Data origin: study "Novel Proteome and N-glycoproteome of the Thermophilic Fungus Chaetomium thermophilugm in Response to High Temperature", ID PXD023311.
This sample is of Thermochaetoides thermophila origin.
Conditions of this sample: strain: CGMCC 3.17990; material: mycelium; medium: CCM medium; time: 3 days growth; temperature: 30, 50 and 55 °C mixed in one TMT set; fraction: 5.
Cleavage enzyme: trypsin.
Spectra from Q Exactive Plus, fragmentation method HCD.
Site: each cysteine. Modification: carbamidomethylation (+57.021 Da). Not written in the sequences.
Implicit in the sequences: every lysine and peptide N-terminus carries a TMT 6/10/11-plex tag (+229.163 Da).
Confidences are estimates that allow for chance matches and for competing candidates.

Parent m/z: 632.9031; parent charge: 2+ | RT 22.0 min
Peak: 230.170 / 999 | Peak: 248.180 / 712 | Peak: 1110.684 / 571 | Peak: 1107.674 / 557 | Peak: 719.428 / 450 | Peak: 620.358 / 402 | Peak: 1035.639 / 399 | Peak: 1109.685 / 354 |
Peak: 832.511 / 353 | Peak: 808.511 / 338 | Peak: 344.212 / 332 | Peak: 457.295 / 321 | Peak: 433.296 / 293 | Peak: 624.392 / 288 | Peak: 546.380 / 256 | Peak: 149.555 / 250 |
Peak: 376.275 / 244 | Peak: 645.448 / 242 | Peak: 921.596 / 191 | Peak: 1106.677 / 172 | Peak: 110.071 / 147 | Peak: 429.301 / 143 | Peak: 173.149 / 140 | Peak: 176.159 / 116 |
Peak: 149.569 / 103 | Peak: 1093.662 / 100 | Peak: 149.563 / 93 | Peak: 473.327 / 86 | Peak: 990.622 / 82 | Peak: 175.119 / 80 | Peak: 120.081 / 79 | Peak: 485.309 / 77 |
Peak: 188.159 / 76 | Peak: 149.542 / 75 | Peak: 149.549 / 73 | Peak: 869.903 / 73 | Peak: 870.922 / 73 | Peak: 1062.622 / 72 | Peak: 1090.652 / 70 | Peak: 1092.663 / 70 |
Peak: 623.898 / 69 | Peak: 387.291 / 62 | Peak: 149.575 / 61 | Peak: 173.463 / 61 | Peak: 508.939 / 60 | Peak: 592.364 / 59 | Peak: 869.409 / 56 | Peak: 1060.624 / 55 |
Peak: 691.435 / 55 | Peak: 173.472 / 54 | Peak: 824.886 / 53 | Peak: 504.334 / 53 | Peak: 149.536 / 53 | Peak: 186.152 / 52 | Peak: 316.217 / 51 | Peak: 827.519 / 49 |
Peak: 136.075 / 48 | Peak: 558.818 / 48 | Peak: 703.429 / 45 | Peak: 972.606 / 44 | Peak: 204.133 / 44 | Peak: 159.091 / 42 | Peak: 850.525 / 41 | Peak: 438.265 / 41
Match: LNYVLGK, 55%; alternatively NLYVLGK, 40%
The order of two neighbouring residues is in doubt.
Assigned peaks for the leading candidate:
136.075 → imm. Y
230.170 → tag ion
376.275 → y1
429.301 → a2
433.296 → y2
457.295 → b2
546.380 → y3
592.364 → a3
620.358 → b3
623.898 → parent-H2O++
624.392 → parent-NH3++
645.448 → y4
691.435 → a4
719.428 → b4
808.511 → y5
832.511 → b5